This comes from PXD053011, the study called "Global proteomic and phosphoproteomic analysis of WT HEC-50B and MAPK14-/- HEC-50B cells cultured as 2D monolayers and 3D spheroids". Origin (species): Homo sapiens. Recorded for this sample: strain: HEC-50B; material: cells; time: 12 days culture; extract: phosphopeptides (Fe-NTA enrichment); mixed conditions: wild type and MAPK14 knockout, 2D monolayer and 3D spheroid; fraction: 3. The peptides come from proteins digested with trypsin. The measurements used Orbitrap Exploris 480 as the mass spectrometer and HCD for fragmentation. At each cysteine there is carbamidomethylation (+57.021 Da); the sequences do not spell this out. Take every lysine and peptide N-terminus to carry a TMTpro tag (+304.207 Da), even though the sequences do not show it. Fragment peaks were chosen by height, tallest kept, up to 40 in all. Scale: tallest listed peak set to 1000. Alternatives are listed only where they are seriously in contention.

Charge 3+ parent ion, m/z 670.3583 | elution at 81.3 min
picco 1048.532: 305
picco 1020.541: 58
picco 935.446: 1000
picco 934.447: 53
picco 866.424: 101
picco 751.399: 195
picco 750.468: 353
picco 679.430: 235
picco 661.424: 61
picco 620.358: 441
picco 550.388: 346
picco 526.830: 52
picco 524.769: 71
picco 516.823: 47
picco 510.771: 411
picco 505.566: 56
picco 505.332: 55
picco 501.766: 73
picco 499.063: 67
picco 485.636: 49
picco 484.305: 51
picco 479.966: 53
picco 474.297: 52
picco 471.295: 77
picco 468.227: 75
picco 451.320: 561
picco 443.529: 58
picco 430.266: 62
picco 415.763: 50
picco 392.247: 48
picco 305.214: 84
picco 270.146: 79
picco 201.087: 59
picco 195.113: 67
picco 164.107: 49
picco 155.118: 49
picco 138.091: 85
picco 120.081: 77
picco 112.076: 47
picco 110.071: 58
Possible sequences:
1. SLDMDS(ph)IIAEVK, probability 99%
Theoretical neutral mass: 2008.0449 Da
Precursor mass error: +4.1 ppm
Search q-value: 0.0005
Ions assigned: b6-H3PO4 at 935.446, y1 at 451.320, b3 at 620.358, y4 at 750.468, y2 at 550.388, b7-H3PO4 at 1048.532, y3 at 679.430, b4 at 751.399, b5 at 866.424, tag ion at 305.214, y3-H2O at 661.424, AE internal at 201.087, b2 at 505.332, b1 at 392.247